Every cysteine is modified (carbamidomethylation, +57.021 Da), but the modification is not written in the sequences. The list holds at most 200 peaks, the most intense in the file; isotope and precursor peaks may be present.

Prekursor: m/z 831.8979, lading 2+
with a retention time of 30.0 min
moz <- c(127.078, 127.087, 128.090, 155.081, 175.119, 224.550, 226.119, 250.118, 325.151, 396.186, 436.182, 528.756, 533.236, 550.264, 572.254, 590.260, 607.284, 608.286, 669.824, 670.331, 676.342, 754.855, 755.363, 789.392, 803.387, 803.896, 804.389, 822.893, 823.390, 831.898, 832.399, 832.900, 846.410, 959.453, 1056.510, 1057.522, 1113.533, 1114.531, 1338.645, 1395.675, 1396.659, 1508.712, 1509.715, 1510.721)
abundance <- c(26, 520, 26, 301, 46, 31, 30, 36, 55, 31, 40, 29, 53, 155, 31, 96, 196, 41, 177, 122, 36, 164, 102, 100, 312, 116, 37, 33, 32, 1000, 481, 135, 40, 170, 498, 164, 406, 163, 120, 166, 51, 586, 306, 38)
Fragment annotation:
ion	m/z
y1	175.119
y6	676.342
y7	789.392
y8	846.410
y9	959.453
y10	1056.510
y10^2	528.756
y11	1113.533
y13	1338.645
y13^2	669.824
y14	1395.675
y15	1508.712
y15^2	754.855
y16^2	803.387
b2	155.081
b4	325.151
b6	550.264
b7	607.284
b3-H2O	250.118
b6-NH3	533.236
b7-NH3	590.260
a2	127.087
parent-H2O^2	822.893
parent^2	831.898
internal PQ	226.119
internal P(ox)GPQ	396.186
a2 isotope	128.090
b7 isotope	608.286
y13^2 isotope	670.331
y15^2 isotope	755.363
y16^2 isotope	803.896
parent-H2O^2 isotope	823.390
parent^2 isotope	832.399
parent^2 2nd isotope	832.900
y10 isotope	1057.522
y11 isotope	1114.531
y15 isotope	1509.715
y15 2nd isotope	1510.721
Best candidate: GPP(ox)GPQGPP(ox)GP(ox)P(ox)GPSFR
ID confidence: medium
Alternative assignments: GPP(ox)GPQGPP(ox)GPP(ox)GP(ox)SFR - very low
The peaks do not settle the modification site.
Precursor neutral mass: 1661.781 Da

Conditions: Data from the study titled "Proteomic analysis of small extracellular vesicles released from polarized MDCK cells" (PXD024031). The sample was prepared from Canis lupus familiaris. Serum-free media cleared by stepwise centrifugation and 0.22 µm filtration; sEVs pelleted by ultracentrifugation (P100); TCA precipitation; DTT/iodoacetic acid; trypsin; SCX and C18 tip cleanup; EASY-nLC 1200 with Q Exactive Plus, data-dependent MS/MS. The sample: strain: MDCK; material: small extracellular vesicles (100,000 g pellet) from conditioned medium; medium: culture medium without fetal bovine serum. Digest: trypsin.